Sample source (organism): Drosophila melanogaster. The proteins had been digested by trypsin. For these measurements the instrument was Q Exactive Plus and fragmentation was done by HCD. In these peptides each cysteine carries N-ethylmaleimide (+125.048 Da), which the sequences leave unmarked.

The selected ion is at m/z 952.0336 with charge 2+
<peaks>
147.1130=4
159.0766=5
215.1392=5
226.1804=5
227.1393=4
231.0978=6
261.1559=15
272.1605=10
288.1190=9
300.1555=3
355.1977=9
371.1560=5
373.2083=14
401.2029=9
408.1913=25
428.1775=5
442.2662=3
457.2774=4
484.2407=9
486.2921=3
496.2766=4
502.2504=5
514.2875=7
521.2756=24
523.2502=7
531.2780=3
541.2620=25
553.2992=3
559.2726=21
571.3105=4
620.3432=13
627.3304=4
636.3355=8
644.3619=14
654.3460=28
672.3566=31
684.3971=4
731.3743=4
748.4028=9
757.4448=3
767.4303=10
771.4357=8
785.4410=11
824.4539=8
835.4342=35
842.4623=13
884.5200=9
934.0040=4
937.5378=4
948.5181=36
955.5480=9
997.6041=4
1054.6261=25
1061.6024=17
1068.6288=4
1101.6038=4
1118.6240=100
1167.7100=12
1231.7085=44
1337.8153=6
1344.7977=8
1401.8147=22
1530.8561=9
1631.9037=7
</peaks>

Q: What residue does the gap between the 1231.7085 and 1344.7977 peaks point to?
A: The gap comes to 113.0892. The residue that fits is leucine or isoleucine (L/I), residue mass 113.0841.

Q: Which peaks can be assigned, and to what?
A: 147.11 -> y1 | 261.16 -> y2 | 408.19 -> y3 | 521.28 -> y4 | 620.34 -> y5 | 748.40 -> y6 | 835.43 -> y7 | 948.52 -> y8 | 1061.60 -> y9 | 1118.62 -> y10 | 1231.71 -> y11 | 1344.80 -> y12 | 1401.81 -> y13 | 1530.86 -> y14 | 1631.90 -> y15 | 159.08 -> b2 | 272.16 -> b3 | 373.21 -> b4 | 502.25 -> b5 | 559.27 -> b6 | 672.36 -> b7 | 785.44 -> b8 | 842.46 -> b9 | 955.55 -> b10 | 1068.63 -> b11 | 457.28 -> y4-CH4SO | 731.37 -> y6-NH3 | 771.44 -> y7-CH4SO | 884.52 -> y8-CH4SO | 997.60 -> y9-CH4SO | 1054.63 -> y10-CH4SO | 1101.60 -> y10-NH3 | 1167.71 -> y11-CH4SO | 1337.82 -> y13-CH4SO | 355.20 -> b4-H2O | 484.24 -> b5-H2O | 541.26 -> b6-H2O | 654.35 -> b7-H2O | 767.43 -> b8-H2O | 824.45 -> b9-H2O | 937.54 -> b10-H2O | 531.28 -> a6 | 644.36 -> a7 | 757.44 -> a8 | 215.14 -> int. IT | 231.10 -> int. TE | 288.12 -> int. TEG | 300.16 -> int. EGL | 401.20 -> int. ITEG | 442.27 -> int. ILSQ

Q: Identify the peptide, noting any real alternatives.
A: SAITEGLIGILSQVLM(ox)NK
Chance of being right: 0.99